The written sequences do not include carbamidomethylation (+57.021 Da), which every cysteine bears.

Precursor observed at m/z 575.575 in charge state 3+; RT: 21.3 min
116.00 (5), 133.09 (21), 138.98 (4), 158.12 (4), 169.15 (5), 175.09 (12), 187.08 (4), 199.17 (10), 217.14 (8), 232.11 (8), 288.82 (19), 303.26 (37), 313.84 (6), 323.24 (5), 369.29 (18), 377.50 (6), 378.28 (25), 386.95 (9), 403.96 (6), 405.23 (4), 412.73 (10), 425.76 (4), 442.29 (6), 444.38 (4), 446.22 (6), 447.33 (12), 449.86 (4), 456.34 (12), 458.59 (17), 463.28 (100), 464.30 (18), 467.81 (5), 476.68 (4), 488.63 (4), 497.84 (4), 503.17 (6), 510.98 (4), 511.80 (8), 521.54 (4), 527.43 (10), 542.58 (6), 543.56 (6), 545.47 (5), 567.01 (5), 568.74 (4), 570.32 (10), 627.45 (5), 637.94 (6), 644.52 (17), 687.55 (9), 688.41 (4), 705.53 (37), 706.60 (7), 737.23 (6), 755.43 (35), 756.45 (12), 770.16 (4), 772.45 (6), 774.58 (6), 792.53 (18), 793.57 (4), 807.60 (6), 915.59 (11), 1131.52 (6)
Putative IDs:
- EGTYHGQCSELCGAR (confidence 0.99)
Theoretical neutral mass: 1723.7043 Da
Share of listed intensity explained: 59%
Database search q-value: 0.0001
Protein: Cytochrome c oxidase subunit 2 (Mchl_3587, B7KVJ9)
Species: Methylorubrum extorquens
Neutral mass: 1723.703 Da
Residues whose order the peaks leave open: E1-G2, T3-Y4, H5-G6, G13-A14
Peak identities: 158.12 y1-NH3; 169.15 b2-H2O; 175.09 y1; 187.08 b2; 232.11 y4²⁺; 288.82 y5²⁺; 303.26 y3; 323.24 b6²⁺; 378.28 b7-H2O²⁺; 446.22 y4-NH3; 458.59 b8-H2O²⁺ or b8-NH3²⁺; 463.28 y4; 464.30 y4+i; 476.68 y8²⁺; 510.98 b9²⁺; 570.32 b5-H2O; 637.94 y11²⁺; 705.53 y6; 706.60 y6+i; 755.43 b7-H2O; 756.45 b7-H2O+i; 770.16 y13²⁺; 792.53 y7; 793.57 y7+i; 1131.52 b10-H2O

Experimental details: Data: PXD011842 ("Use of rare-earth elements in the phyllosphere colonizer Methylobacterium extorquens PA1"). The biological source of the sample is Methylorubrum extorquens PA1. The sample: strain: PA1; material: bacterial cells. Protease for the digest: trypsin. Fragmentation was carried out by HCD, with Orbitrap Fusion as the instrument. The fragment scans are low resolution (about ±0.5 m/z).